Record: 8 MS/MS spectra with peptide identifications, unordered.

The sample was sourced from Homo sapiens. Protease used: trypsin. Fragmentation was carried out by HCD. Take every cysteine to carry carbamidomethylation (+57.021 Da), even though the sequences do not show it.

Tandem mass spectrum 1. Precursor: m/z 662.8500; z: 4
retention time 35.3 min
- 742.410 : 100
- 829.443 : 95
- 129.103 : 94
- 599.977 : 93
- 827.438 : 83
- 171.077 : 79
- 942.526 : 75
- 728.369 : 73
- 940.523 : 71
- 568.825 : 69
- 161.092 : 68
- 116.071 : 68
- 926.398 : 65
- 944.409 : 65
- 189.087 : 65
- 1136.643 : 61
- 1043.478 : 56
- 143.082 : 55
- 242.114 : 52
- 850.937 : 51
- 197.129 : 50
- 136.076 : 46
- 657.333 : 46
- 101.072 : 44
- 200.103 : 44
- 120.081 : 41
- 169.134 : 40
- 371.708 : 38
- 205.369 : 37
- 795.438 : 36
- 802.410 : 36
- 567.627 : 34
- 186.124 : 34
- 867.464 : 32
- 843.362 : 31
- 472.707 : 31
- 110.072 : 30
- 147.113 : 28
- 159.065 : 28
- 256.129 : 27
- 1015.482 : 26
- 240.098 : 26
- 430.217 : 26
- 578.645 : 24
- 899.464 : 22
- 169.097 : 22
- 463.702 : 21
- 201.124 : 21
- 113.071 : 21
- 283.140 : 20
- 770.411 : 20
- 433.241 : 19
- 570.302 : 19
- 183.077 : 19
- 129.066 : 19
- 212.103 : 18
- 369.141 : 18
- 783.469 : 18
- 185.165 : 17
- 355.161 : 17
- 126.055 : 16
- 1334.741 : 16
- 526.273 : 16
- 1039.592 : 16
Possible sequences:
- STAQQELDGKPASPTPVIVASHTANK at M+1 (probable)
Theoretical neutral mass: 2646.3613 Da
Residues whose order the peaks leave open: S1-T2, A3-K10, P11-S13, P14-T15, T23-N25
Assigned peaks:
- y1-H2O, 129.103
- y8, 827.438
- b2-H2O, 171.077
- y7, 728.369
- y9, 940.523
- y11++, 568.825
- a2, 161.092
- b2, 189.087
- y11, 1136.643
- b3-H2O, 242.114
- y6, 657.333
- imm. Q, 101.072
- y16++, 795.438
- imm. H, 110.072
- y1, 147.113
- internal PAS, 256.129
- y4, 433.241
- y5, 570.302
- y13, 1334.741
- y10, 1039.592

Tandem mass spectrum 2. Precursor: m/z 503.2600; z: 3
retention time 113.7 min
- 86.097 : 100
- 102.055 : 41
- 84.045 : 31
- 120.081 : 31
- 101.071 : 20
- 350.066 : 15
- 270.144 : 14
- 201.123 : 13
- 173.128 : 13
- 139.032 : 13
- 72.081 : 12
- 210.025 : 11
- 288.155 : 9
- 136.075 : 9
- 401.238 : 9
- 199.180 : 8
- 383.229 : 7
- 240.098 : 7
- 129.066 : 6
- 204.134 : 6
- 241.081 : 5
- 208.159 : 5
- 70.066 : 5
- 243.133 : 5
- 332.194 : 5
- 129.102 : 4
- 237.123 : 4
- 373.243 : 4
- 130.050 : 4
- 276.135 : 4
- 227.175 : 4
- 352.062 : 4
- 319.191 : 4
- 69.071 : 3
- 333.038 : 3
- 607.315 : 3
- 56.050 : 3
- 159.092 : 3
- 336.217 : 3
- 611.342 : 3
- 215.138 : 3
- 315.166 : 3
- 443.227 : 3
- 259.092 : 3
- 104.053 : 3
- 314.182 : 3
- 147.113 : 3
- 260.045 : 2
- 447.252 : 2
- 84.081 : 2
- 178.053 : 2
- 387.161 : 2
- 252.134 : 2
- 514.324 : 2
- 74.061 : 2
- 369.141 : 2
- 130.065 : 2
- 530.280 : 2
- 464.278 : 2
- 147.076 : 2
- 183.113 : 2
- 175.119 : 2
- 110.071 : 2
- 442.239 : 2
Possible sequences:
- ISSLLEEQ[Deamidated]FQQGK (probable)
Theoretical neutral mass: 1506.7566 Da
Residues whose order the peaks leave open: I1-S2, E6-Q8, F9-Q10
Assigned peaks:
- imm. L/I, 86.097
- imm. E, 102.055
- imm. E-H2O, 84.045
- imm. F, 120.081
- imm. Q, 101.071
- b3-H2O, 270.144
- b2, 201.123
- a2, 173.128
- b3, 288.155
- b4, 401.238
- internal LL-CO, 199.180
- b4-H2O, 383.229
- y2, 204.134
- internal EE-H2O, 241.081
- internal LE, 243.133
- y3, 332.194
- y1-H2O, 129.102
- a4, 373.243
- internal FQ, 276.135
- internal LL, 227.175
- y5, 607.315
- internal LE-CO, 215.138
- y3-NH3, 315.166
- y4-NH3, 443.227
- internal EE, 259.092
- y3-H2O, 314.182
- y1, 147.113
- imm. K-NH3, 84.081
- b5, 514.324
- y1++, 74.061
- b2-H2O, 183.113
- y4-H2O, 442.239

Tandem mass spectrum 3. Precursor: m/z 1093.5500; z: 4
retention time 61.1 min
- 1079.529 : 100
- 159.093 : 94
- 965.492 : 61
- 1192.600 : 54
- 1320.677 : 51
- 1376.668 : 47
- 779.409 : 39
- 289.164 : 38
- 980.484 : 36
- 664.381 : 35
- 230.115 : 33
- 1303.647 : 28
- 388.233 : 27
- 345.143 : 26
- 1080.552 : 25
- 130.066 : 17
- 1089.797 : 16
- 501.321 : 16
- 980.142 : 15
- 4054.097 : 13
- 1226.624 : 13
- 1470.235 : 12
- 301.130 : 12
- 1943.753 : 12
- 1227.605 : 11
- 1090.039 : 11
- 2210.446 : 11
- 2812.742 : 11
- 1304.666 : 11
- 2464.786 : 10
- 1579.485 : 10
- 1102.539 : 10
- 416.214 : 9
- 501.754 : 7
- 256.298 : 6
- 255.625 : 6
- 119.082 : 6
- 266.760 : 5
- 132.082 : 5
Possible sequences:
- TQDVFTVIRYISYNSYGKNMAWNWIQLNWDYLVNR (probable)
Theoretical neutral mass: 4370.1371 Da
Residues whose order the peaks leave open: T1-Q2, V4-N23, Q26-L27, N34-R35
Assigned peaks:
- y8, 1079.529
- imm. W, 159.093
- y7, 965.492
- y10, 1320.677
- b23++, 1376.668
- y6, 779.409
- y2, 289.164
- b24+++ iso1, 980.484
- y5, 664.381
- b2, 230.115
- y10-NH3, 1303.647
- y3, 388.233
- b3, 345.143
- y4, 501.321
- b24+++, 980.142
- internal WN, 301.130

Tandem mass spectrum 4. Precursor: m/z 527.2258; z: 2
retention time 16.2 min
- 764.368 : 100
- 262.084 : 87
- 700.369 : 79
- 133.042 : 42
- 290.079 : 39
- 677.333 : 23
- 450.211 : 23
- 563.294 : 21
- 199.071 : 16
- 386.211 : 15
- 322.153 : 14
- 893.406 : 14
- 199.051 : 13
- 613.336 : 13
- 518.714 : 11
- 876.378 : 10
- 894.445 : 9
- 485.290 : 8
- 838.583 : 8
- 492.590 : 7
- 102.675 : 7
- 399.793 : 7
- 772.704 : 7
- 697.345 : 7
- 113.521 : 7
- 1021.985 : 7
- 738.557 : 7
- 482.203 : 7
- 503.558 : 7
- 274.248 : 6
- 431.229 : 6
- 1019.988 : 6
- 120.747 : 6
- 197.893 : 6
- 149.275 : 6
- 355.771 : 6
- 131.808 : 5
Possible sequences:
- CESNLQM[Oxidation]R (confident)
Theoretical neutral mass: 1052.4379 Da
Residues whose order the peaks leave open: M7-R8
Assigned peaks:
- y6, 764.368
- a2, 262.084
- y6-CH4SO, 700.369
- a1, 133.042
- b2, 290.079
- y5, 677.333
- y3, 450.211
- y4, 563.294
- y3-CH4SO, 386.211
- y2, 322.153
- y7, 893.406
- y5-CH4SO, 613.336
- precursor-NH3++, 518.714
- y7-NH3, 876.378

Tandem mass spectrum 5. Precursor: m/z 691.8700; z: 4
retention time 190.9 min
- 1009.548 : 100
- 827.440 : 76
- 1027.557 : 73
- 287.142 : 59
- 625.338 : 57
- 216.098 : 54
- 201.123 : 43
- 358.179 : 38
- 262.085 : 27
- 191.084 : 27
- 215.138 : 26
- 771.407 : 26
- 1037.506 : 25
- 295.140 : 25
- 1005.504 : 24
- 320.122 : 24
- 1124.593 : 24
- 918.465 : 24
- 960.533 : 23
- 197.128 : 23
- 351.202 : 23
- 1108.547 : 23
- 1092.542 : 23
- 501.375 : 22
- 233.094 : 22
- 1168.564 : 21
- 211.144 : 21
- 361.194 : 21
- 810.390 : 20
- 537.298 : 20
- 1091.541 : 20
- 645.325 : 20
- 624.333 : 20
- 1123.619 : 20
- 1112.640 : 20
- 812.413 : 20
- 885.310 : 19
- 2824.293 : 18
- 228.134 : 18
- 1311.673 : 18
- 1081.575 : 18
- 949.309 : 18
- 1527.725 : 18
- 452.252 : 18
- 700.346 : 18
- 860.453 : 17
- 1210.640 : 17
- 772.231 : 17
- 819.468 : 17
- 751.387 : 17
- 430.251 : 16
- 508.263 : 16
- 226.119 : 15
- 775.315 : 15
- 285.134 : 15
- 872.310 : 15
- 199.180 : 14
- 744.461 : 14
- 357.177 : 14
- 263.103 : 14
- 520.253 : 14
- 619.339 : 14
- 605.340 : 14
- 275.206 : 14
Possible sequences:
- SMLRPLELSLPSQTSYSENEILKK at M+1 (probable)
Theoretical neutral mass: 2762.4524 Da
Residues whose order the peaks leave open: S1-E7, L8-S9, P11-Q13, S15-Y16, S17-E18, N19-E20
Assigned peaks:
- b9-H2O, 1009.548
- b7, 827.440
- b9, 1027.557
- a2, 191.084
- y8, 960.533
- y4, 501.375
- y14++, 812.413
- y11, 1311.673
- y19-NH3++, 1081.575
- y10, 1210.640
- y6, 744.461
- internal NEI, 357.177
- y2, 275.206

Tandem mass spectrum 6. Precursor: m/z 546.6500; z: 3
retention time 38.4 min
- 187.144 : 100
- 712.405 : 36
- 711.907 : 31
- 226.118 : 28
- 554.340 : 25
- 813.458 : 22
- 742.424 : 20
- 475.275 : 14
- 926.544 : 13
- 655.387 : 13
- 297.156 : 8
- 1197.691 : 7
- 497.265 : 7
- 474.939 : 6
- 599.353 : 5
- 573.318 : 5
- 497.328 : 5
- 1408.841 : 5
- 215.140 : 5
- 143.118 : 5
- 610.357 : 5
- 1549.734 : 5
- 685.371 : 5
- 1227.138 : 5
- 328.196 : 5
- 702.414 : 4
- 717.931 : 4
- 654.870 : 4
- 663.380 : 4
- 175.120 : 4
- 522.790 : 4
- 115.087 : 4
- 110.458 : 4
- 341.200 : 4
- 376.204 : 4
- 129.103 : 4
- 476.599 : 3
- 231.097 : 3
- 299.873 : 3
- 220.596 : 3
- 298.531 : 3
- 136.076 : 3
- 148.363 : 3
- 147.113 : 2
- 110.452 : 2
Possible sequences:
- TLPQASLLASTGPRPK at M+1 (probable)
Theoretical neutral mass: 1635.9308 Da
Residues whose order the peaks leave open: T1-L2, A5-L7, P13-P15
Assigned peaks:
- a2, 187.144
- y14++ iso1, 712.405
- y14++, 711.907
- internal PQ, 226.118
- y5, 554.340
- y8, 813.458
- y7, 742.424
- y14+++ iso1, 475.275
- y9, 926.544
- y6, 655.387
- internal PQA, 297.156
- y12, 1197.691
- y14+++, 474.939
- y12++, 599.353
- y4, 497.328
- b2, 215.140
- internal PQASLL, 610.357
- y6++, 328.196
- y13-NH3++, 654.870
- y13++, 663.380
- y1-H2O, 129.103
- y1, 147.113

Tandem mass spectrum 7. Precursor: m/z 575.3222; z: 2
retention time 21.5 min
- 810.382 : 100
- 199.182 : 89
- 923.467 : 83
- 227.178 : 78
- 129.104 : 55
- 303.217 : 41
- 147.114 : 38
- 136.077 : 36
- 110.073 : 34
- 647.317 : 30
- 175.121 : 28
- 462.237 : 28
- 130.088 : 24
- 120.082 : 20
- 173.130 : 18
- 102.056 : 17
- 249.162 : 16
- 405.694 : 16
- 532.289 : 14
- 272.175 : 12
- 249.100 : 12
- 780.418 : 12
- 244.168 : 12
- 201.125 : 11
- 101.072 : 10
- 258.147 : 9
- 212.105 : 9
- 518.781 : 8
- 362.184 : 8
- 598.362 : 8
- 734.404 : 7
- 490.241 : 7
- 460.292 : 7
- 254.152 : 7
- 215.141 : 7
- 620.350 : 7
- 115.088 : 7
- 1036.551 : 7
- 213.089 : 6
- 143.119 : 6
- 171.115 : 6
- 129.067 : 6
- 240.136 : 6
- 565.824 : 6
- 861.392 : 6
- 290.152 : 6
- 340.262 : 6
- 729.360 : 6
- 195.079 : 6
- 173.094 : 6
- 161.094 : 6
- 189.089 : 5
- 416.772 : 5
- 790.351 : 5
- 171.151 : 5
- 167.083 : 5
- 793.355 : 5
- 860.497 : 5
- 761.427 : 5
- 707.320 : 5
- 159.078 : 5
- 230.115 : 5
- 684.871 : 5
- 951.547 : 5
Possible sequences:
- LLIYDNN[Deamidated]KR (probable)
- LLIYDN[Deamidated]NKR (unlikely)
Too few site-determining ions to place the modification firmly.
Theoretical neutral mass: 1148.6190 Da
Residues whose order the peaks leave open: N6-N7
Assigned peaks for the leading candidate:
- y6, 810.382
- a2, 199.182
- y7, 923.467
- b2, 227.178
- y2, 303.217
- imm. Y, 136.077
- y5, 647.317
- y1, 175.121
- y7++, 462.237
- y6++, 405.694
- y4, 532.289
- y8++, 518.781
- y8, 1036.551
- b3, 340.262
- y6-NH3, 793.355

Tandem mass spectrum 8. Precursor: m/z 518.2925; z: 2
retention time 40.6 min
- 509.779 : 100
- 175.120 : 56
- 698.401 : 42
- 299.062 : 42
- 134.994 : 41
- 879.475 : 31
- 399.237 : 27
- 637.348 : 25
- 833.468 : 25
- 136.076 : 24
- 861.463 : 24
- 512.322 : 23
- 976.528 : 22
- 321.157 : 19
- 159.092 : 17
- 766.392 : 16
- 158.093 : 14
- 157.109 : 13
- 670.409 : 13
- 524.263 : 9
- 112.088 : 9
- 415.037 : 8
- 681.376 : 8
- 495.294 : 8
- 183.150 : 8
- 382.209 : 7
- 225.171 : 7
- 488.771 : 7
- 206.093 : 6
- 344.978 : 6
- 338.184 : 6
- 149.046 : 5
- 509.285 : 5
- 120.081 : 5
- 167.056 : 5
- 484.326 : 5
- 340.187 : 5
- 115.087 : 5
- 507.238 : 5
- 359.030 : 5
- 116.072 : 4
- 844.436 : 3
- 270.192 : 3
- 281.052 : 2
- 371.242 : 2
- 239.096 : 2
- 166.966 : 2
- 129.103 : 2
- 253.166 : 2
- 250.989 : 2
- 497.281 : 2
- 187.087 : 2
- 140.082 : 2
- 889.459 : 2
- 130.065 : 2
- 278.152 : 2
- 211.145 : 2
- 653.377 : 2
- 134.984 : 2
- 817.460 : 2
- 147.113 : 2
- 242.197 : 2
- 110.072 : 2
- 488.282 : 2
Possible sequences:
- RLQ[Deamidated]IWYR (confident)
Theoretical neutral mass: 1034.5661 Da
Residues whose order the peaks leave open: none
Assigned peaks:
- precursor-NH3++, 509.779
- y1, 175.120
- b5, 698.401
- y6, 879.475
- b3, 399.237
- y4, 637.348
- a6, 833.468
- imm. Y, 136.076
- b6, 861.463
- b4, 512.322
- y2-NH3, 321.157
- imm. W, 159.092
- y5, 766.392
- y1-NH3, 158.093
- y1-H2O, 157.109
- a5, 670.409
- y3, 524.263
- imm. R-NH3, 112.088
- b5-NH3, 681.376
- b4-NH3, 495.294
- b3-NH3, 382.209
- y2, 338.184
- precursor-H2O++, 509.285
- a4, 484.326
- y3-NH3, 507.238
- b6-NH3, 844.436
- b2, 270.192
- a3, 371.242
- b2-NH3, 253.166
- a2, 242.197